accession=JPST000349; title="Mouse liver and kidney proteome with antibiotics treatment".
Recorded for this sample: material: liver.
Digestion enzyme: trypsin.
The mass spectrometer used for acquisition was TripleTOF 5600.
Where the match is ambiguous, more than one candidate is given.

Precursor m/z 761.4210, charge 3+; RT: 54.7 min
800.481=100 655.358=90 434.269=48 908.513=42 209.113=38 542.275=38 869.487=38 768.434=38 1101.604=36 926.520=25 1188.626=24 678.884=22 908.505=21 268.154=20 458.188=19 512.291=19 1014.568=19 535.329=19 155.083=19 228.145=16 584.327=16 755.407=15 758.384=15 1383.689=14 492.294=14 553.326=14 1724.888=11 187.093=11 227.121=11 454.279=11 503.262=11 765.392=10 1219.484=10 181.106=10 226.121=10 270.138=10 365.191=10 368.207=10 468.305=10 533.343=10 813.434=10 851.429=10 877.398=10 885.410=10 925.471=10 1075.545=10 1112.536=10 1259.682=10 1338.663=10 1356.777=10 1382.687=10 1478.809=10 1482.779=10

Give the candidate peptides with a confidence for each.
HAAYVLLTGPASSDVPGLVSVTK
Confidence in the match: confident, 99%

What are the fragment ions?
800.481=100 [y8] 655.358=90 [b6] 434.269=48 [y4] 908.513=42 [?] 209.113=38 [?] 542.275=38 [b5] 869.487=38 [b8] 768.434=38 [b7] 1101.604=36 [y11] 926.520=25 [b9] 1188.626=24 [y12] 678.884=22 [y14 2+] 908.505=21 [b9-H2O] 268.154=20 [?] 458.188=19 [PASSD internal] 512.291=19 [b10 2+] 1014.568=19 [y10] 535.329=19 [?] 155.083=19 [GP internal] 228.145=16 [?] 584.327=16 [?] 755.407=15 [parent-H2O 3+] 758.384=15 [?] 1383.689=14 [b14] 492.294=14 [?] 553.326=14 [?] 1724.888=11 [?] 187.093=11 [?] 227.121=11 [?] 454.279=11 [?] 503.262=11 [?] 765.392=10 [?] 1219.484=10 [?] 181.106=10 [a2] 226.121=10 [?] 270.138=10 [?] 365.191=10 [?] 368.207=10 [?] 468.305=10 [?] 533.343=10 [?] 813.434=10 [?] 851.429=10 [?] 877.398=10 [?] 885.410=10 [?] 925.471=10 [?] 1075.545=10 [?] 1112.536=10 [?] 1259.682=10 [y13] 1338.663=10 [?] 1356.777=10 [?] 1382.687=10 [?] 1478.809=10 [?] 1482.779=10 [b15]

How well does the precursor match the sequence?
The deviation from the calculated m/z of 761.4179 is +4.1 ppm.

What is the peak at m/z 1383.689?
The ion b14 accounts for m/z 1383.689: the first 14 residues (HAAYVLLTGPASSD), charge 1+.

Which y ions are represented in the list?
y4, y8, y10, y11, y12, y13 and y14.